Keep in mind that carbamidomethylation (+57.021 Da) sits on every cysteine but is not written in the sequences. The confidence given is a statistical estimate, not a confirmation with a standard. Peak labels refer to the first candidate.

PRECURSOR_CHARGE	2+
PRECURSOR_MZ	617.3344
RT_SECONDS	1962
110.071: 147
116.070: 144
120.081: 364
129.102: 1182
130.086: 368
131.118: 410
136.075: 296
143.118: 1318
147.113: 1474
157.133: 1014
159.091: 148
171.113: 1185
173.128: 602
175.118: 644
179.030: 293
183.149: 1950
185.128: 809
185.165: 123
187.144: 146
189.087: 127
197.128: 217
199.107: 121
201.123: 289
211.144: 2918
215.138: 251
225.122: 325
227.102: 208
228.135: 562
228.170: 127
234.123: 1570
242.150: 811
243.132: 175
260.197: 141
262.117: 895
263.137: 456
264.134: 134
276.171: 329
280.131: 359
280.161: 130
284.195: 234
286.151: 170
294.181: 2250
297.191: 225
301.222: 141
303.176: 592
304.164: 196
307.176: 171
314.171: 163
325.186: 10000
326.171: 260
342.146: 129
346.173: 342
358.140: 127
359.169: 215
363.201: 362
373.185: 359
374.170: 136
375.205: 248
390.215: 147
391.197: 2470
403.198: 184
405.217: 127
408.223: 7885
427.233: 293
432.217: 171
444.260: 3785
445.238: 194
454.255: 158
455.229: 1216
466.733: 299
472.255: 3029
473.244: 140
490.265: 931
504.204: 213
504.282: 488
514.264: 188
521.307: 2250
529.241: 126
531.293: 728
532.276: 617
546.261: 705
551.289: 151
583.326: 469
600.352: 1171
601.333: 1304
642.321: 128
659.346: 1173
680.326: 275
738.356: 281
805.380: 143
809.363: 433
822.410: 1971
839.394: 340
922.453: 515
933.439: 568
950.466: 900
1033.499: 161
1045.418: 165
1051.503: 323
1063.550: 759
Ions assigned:
ion	m/z
y1 +R	175.12
y2 +Q	303.18
y3 +E	432.22
y4 +N	546.26
y5 +L	659.35
y6 +Y	822.41
y7 +Q	950.47
y8 +L	1063.55
y8²⁺	532.28
b2 +AV	171.11
b3 +L	284.20
y2-NH3	286.15
y4-NH3	529.24
y5-NH3	642.32
y6-NH3	805.38
y6-NH3²⁺	403.20
y7-NH3	933.44
y7-H2O²⁺	466.73
a2	143.12
Imm-Y	136.08
Candidates, best first:
- AVLQYLNEQR, very strong
Modifications: none | Error: +2.4 ppm | Intensity explained: 16% | Backbone bonds with an ion: 8 of 9 | Precursor neutral mass: 1232.654 Da | Stretches of unproven order: A1-V2

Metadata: Protein digestion was performed with trypsin. Acquisition details: instrument Q Exactive, fragmentation HCD.